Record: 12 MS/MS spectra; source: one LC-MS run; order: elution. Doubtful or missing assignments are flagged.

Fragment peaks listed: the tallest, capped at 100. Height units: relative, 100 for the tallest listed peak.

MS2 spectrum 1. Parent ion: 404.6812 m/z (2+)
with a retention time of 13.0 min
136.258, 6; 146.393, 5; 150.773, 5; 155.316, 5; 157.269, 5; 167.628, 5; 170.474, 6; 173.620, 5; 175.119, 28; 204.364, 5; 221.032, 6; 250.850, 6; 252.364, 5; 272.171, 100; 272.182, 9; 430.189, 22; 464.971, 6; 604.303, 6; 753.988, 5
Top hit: unassigned

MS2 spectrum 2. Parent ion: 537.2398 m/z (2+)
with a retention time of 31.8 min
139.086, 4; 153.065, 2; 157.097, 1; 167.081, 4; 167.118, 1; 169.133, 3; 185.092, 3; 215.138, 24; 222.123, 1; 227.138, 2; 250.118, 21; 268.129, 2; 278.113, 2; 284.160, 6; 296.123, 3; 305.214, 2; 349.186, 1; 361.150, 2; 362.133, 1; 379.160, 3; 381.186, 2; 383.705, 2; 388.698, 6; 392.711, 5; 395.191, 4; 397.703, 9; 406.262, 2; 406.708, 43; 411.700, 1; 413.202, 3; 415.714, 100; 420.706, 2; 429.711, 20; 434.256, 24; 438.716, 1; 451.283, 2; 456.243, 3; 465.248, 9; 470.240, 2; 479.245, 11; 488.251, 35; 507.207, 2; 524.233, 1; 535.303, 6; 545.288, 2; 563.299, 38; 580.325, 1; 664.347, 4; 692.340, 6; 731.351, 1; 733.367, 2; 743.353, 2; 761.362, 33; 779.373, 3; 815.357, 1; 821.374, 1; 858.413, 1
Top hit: none found

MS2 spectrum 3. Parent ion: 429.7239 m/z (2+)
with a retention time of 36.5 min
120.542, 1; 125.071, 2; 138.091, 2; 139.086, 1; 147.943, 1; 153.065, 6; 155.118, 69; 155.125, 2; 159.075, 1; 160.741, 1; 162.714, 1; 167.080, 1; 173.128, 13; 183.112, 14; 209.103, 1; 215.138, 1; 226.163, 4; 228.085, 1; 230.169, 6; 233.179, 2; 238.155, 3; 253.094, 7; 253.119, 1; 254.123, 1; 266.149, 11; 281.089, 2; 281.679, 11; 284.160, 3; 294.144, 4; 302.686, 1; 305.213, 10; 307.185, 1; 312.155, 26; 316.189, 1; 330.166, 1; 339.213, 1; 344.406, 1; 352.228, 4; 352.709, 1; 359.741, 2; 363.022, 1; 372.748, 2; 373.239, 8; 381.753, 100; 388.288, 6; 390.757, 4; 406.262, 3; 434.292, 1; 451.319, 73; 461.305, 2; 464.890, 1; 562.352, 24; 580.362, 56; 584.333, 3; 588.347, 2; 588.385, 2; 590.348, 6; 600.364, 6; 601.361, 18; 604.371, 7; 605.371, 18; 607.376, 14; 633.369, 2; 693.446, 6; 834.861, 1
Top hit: none found

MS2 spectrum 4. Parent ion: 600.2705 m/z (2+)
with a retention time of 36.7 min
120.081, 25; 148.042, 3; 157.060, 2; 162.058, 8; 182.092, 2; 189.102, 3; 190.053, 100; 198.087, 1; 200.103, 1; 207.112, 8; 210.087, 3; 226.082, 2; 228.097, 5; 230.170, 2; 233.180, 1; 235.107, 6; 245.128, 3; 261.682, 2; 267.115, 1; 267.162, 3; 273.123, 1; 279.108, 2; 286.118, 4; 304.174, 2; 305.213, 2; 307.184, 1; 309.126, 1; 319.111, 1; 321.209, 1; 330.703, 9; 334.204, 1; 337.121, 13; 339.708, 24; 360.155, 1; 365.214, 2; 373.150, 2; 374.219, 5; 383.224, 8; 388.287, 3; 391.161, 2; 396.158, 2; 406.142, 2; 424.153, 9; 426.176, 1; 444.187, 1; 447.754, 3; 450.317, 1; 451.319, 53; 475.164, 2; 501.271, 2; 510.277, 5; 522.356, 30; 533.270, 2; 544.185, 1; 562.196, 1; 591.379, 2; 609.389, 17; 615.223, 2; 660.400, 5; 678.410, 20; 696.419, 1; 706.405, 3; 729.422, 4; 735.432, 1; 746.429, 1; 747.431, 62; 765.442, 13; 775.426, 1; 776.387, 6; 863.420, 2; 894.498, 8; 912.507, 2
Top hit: (ac)-M(ox)FSS(ph)SAK(tmtpro) (confidence 0.98)
Ion assignments: b1+ (190.053), y1+ (451.319), y2+ (522.356), immonium F (120.081), y4-H3PO4++ (339.708), y4-H3PO4+ (678.410), y3+ (609.389), b2+ (337.121), y5-H3PO4+ (765.442), b3+ (424.153), int. FS-CO (207.112), a1+ (162.058), y5-H3PO4++ (383.224), y4+ (776.387), int. FS (235.107), a3+ (396.158), y6-H3PO4+ (912.507), y5+ (863.420), intact tag (305.213), y3-H2O+ (591.379), b3-H2O+ (406.142), b2-CH4SO+ (273.123), b3-CH4SO+ (360.155), a2+ (309.126), b2-H2O+ (319.111)

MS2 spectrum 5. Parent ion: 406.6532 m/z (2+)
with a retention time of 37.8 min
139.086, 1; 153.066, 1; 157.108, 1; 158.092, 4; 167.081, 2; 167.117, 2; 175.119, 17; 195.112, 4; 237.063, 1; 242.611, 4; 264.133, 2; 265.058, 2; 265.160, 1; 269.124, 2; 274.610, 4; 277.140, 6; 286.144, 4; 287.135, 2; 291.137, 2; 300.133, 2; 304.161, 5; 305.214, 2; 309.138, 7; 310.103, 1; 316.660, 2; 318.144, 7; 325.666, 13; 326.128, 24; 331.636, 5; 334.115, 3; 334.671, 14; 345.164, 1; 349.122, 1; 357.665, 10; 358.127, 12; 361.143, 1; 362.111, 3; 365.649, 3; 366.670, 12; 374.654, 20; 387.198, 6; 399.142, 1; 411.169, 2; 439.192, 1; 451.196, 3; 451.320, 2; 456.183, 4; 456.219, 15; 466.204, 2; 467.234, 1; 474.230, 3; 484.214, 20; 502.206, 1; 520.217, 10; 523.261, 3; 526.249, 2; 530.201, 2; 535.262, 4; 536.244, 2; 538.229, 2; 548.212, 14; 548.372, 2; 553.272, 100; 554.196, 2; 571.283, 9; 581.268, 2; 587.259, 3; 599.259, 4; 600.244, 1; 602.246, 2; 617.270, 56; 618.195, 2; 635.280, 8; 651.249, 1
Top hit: unidentified

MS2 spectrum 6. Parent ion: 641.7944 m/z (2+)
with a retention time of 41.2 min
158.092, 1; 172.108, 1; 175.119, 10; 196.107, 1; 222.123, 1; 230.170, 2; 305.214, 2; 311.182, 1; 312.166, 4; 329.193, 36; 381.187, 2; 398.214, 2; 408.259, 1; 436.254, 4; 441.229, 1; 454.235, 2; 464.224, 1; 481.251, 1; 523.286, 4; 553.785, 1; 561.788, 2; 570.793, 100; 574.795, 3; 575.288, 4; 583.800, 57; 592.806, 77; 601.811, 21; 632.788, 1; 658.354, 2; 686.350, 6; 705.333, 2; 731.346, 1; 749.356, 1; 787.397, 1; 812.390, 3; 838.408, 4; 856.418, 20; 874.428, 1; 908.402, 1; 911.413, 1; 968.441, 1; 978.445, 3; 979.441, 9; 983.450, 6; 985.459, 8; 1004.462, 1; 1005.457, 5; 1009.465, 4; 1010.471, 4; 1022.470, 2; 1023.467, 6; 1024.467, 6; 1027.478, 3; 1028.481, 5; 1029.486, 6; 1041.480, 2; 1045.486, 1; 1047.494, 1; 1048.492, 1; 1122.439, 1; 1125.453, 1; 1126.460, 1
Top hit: (tmtpro)-MSYTS(ph)PGR (confidence 0.99)
Ion assignments: parent-H3PO4++ (592.806), y3+ (329.193), b5-H3PO4+ (856.418), y1+ (175.119), b3+ (686.350), b1+ (436.254), y3-NH3+ (312.166), b2+ (523.286), intact tag (305.214), a3+ (658.354), y4-H3PO4+ (398.214), b4+ (787.397), y7-H3PO4+ (749.356), y1-NH3+ (158.092), parent-H2O++ (632.788), a1+ (408.259), y3-H2O+ (311.182)

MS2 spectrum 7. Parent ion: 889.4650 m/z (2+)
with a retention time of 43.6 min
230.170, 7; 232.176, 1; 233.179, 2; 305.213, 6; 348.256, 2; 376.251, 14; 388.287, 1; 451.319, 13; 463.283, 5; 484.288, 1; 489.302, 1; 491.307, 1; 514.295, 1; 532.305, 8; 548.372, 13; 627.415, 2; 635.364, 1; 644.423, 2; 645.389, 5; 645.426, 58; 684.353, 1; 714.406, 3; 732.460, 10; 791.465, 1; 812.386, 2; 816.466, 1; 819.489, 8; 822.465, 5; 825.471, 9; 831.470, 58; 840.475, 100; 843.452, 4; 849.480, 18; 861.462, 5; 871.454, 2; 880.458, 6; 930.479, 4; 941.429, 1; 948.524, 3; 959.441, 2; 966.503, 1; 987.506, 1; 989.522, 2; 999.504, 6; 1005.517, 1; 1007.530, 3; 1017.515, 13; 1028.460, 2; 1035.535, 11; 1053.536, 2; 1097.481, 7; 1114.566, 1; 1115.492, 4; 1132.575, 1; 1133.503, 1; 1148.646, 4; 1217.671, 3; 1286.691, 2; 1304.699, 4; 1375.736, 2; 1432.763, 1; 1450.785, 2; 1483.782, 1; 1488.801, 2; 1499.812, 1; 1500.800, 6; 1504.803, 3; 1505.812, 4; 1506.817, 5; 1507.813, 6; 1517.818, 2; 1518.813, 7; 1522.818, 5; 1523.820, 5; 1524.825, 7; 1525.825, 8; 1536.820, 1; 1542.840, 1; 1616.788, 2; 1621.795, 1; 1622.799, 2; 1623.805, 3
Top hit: (tmtpro)-ASS(ph)LSESSPPK(tmtpro) (confidence 0.99)
Ion assignments: parent-H3PO4++ (840.475), y3+ (645.426), b1+ (376.251), y1+ (451.319), y2+ (548.372), b8-H3PO4+ (1035.535), y4+ (732.460), y5+ (819.489), b3-H3PO4+ (532.305), parent-H2O++ (880.458), intact tag (305.213), b2+ (463.283), b4-H3PO4+ (645.389), b6-H3PO4+ (861.462), y8+ (1148.646), b8-H2O+ (1115.492), y10-H3PO4+ (1304.699), y6+ (948.524), y9-H3PO4+ (1217.671), b5-H2O+ (812.386), b7-H2O+ (1028.460), a1+ (348.256), b6+ (959.441), y3-H2O+ (627.415), b8+ (1133.503), b6-H2O+ (941.429), b9-H3PO4+ (1132.575)

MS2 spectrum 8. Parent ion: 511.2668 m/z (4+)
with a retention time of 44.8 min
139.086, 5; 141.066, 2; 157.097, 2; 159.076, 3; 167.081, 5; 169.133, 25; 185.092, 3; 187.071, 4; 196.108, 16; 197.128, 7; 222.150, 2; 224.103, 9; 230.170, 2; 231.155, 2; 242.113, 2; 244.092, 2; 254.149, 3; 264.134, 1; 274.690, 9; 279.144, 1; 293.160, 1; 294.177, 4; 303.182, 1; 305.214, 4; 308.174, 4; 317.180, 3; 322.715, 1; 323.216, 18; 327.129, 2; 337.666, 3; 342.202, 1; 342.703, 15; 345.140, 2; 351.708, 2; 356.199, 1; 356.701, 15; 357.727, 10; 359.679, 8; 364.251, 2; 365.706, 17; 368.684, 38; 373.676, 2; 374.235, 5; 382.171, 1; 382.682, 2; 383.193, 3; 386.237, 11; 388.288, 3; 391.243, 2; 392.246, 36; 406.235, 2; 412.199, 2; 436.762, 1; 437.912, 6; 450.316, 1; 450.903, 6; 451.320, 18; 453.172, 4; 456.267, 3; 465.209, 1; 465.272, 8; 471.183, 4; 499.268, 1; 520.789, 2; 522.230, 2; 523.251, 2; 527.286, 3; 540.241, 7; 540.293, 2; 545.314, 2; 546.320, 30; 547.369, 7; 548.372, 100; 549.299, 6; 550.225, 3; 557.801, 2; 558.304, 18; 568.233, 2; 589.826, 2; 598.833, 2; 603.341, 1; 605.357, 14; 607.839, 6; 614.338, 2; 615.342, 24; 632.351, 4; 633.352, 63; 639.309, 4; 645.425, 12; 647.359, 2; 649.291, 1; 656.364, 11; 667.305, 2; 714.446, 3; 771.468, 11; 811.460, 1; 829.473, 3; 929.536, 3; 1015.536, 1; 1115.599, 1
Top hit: (tmtpro)-SPGSPVGEGTGS(ph)PPK(tmtpro) (confidence 0.99)
Ion assignments: y2+ (548.372), b4+ (633.352), b1+ (392.246), b3+ (546.320), int. PV-CO (169.133), b4-H2O+ (615.342), y3++ (323.216), y9-H3PO4++ (558.304), y1+ (451.320), a4+ (605.357), y3+ (645.425), y11-H3PO4++ (656.364), y5-H3PO4++ (386.237), y5-H3PO4+ (771.468), y4-H3PO4++ (357.727), y2++ (274.690), int. PGS-H2O (224.103), y7-H3PO4++ (465.272), int. PV (197.128), y10-H3PO4++ (607.839), int. SP-H2O (167.081), intact tag (305.214), int. GE (187.071), y4-H3PO4+ (714.446), b6+ (829.473), int. PVGE (383.193), int. PVG (254.149), int. SP (185.092), int. GT (159.076), y7-H3PO4+ (929.536), int. PGS (242.113), int. GEGT (345.140), a1+ (364.251), int. GEG (244.092), int. GT-H2O (141.066), int. VG (157.097), y9-H3PO4+ (1115.599), y6-H3PO4++ (436.762), b6-H2O+ (811.460), b8+ (1015.536)

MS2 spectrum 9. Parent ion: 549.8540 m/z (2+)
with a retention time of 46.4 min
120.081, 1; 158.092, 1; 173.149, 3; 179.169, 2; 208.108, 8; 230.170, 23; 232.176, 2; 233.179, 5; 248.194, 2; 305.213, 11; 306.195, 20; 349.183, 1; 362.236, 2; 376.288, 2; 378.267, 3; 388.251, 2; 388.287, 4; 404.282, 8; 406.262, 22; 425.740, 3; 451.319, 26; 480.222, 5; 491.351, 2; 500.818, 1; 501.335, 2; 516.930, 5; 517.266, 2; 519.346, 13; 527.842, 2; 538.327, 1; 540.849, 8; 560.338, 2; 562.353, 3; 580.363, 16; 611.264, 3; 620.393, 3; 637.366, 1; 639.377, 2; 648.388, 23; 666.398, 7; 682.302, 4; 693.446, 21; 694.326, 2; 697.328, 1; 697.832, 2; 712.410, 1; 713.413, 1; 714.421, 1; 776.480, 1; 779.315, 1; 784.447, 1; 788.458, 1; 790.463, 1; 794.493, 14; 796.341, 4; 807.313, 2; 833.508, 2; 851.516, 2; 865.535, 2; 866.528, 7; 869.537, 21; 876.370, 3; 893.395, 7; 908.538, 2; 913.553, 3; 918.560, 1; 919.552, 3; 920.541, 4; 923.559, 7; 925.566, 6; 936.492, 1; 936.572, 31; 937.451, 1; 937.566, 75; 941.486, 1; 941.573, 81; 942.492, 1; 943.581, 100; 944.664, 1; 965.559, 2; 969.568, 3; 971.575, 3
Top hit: no reliable match

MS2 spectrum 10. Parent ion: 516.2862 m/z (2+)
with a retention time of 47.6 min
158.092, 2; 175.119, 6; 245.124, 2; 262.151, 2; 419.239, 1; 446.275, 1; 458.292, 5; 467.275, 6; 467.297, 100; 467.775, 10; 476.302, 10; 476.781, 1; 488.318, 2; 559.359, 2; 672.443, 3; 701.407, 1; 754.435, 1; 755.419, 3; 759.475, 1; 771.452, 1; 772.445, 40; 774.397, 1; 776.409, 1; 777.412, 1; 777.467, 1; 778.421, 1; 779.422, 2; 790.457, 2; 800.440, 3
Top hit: unidentified

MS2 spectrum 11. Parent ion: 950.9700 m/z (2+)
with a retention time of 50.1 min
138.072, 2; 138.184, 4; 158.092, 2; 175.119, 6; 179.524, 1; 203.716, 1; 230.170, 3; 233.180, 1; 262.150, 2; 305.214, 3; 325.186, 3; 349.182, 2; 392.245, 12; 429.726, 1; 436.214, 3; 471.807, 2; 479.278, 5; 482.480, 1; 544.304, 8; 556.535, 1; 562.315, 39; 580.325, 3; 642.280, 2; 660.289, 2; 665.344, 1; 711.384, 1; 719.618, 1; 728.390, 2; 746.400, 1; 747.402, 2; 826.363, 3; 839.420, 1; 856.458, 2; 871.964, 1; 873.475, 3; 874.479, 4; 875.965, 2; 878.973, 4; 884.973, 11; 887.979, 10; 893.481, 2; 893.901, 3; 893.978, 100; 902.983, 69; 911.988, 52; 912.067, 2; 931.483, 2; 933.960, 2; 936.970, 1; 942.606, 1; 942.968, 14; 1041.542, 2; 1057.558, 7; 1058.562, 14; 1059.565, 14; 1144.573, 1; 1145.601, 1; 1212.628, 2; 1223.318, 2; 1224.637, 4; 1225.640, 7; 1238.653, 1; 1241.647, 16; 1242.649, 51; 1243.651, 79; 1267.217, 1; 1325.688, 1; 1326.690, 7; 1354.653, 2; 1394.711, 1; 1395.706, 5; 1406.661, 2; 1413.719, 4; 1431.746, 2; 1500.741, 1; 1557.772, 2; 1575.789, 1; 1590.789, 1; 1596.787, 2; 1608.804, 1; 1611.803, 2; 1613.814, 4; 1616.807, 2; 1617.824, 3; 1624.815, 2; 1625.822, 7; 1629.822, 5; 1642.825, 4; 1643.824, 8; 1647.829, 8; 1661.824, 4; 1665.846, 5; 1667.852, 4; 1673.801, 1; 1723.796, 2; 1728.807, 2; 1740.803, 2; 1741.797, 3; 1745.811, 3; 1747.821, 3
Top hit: (tmtpro)-SST(ph)PSPSPLNLSSSR (confidence 0.98)
Ion assignments: b3-H3PO4+ (562.315), y12+ (1241.647), b1+ (392.245), y10+ (1057.558), y1+ (175.119), b2+ (479.278), b5-H2O+ (826.363), intact tag (305.214), y4+ (436.214), y8+ (873.475), y2+ (262.150), b3+ (660.289), b3-H2O+ (642.280), y8-NH3+ (856.458), y3+ (349.182), y1-NH3+ (158.092), b5-H3PO4+ (746.400)

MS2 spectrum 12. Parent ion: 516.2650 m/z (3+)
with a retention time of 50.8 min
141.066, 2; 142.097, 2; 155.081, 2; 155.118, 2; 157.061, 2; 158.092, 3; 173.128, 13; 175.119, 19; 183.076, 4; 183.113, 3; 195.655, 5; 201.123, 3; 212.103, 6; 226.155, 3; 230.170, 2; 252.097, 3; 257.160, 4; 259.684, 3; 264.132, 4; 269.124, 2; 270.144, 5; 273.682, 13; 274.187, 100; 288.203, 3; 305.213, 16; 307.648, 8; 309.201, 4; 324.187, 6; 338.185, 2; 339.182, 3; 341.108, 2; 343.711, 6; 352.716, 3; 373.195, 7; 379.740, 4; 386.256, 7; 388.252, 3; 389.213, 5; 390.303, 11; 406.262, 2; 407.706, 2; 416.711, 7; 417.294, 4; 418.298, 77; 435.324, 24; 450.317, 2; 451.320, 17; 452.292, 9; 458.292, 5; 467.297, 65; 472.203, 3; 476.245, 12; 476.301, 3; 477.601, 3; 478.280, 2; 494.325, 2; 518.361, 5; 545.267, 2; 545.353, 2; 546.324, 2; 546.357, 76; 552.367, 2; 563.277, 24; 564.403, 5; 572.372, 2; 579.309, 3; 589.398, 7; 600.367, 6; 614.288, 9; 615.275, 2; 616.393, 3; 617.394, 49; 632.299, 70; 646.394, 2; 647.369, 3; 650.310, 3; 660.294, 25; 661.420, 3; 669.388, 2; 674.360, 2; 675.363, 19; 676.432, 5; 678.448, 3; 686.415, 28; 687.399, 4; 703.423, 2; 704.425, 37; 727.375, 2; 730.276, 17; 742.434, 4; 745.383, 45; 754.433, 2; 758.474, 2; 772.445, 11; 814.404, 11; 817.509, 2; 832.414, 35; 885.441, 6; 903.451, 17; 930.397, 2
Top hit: (tmtpro)-LQASLS(ph)SSDVR (confidence 0.98)
Ion assignments: y2+ (274.187), b1+ (418.298), b2+ (546.357), y6-H3PO4+ (632.299), b3+ (617.394), y7-H3PO4+ (745.383), b4+ (704.425), y8-H3PO4+ (832.414), b4-H2O+ (686.415), y5+ (563.277), y1+ (175.119), y9-H3PO4+ (903.451), y6+ (730.276), intact tag (305.213), int. SL-CO (173.128), y4+ (476.245), a1+ (390.303), a3+ (589.398), y8-H3PO4++ (416.711), y7-H3PO4++ (373.195), b3-NH3+ (600.367), y3+ (389.213), a2+ (518.361), a4+ (676.432), b4-NH3+ (687.399), y2-NH3+ (257.160), y1-NH3+ (158.092), int. SL-H2O (183.113), int. SL (201.123), y8+ (930.397), y5-H2O+ (545.267), b5+ (817.509)

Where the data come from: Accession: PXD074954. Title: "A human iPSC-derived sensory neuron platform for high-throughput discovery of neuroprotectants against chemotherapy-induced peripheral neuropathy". The sample under study is from Homo sapiens. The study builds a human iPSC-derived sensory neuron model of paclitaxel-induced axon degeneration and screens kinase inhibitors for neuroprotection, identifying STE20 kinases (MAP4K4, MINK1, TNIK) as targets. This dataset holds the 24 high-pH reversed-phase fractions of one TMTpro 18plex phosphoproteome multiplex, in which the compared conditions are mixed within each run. Sample conditions: run type: fraction series; extract: Fe-NTA phosphopeptide enrichment; fraction: 6. The digest was prepared with trypsin. Instrument: Orbitrap Ascend, HCD.